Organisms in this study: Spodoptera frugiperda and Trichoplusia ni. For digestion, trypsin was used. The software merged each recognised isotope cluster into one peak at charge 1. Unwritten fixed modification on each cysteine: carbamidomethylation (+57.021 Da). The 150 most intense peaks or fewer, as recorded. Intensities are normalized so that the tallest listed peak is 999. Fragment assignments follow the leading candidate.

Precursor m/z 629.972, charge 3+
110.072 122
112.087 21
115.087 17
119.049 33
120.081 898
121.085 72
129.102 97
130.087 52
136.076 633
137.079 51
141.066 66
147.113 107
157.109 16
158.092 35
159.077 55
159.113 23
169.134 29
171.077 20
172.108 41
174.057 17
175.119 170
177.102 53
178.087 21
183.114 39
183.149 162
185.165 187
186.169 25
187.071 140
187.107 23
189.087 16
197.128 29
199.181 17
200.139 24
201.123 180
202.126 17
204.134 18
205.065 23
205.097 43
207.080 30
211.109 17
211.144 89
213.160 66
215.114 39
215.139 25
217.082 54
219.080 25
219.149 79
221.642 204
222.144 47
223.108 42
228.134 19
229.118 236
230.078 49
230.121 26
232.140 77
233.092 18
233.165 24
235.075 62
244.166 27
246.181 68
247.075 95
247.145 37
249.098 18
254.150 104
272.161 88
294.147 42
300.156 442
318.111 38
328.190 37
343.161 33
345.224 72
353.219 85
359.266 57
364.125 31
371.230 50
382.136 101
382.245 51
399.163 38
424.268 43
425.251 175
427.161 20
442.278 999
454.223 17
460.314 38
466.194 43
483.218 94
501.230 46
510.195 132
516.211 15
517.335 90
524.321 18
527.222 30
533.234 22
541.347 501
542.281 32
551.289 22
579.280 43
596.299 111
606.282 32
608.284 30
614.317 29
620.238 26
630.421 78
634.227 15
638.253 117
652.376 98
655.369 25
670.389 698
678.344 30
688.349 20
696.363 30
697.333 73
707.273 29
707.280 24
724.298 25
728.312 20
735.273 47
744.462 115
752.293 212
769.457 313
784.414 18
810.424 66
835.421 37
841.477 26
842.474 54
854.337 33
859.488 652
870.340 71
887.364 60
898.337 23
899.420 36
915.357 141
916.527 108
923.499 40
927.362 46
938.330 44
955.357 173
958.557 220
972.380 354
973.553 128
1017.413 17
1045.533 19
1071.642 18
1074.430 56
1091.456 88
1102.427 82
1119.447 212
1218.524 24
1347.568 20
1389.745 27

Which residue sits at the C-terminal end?
The residue is arginine (R).

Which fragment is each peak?
ion	m/z
imm H	110.072
imm R-NH3	112.087
imm F	120.081
imm F 13C	121.085
imm Y	136.076
imm Y 13C	137.079
y1-H2O	157.109
y1-NH3	158.092
int VP-CO	169.134
y1	175.119
int GF-CO	177.102
int PI-CO	183.149
int VP	197.128
int VE-CO	201.123
int VE-CO 13C	202.126
int GF	205.097
int VE-H2O	211.109
int PI	211.144
y2-NH3	215.114
a2	217.082
int FV-CO	219.149
y4^2	221.642
y4^2 13C	222.144
int VE	229.118
int VE 13C	230.121
y2	232.140
int FV	247.145
y3	345.224
b3-H2O	364.125
b3	382.136
y4-H2O	424.268
y4-NH3	425.251
y4	442.278
b4	510.195
y5-NH3	524.321
y5	541.347
b5-H2O	620.238
b5	638.253
y6-H2O	652.376
y6	670.389
a6	724.298
b6-NH3	735.273
b6	752.293
y7	769.457
a7	887.364
b7-NH3	898.337
b7	915.357
y8	916.527
b8-NH3	955.357
b8	972.380
y9	973.553
a9	1091.456
b9-NH3	1102.427
b9	1119.447
b10	1218.524
b11	1347.568

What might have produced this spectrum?
DEHQQNYGFVEVPIGR - 0.99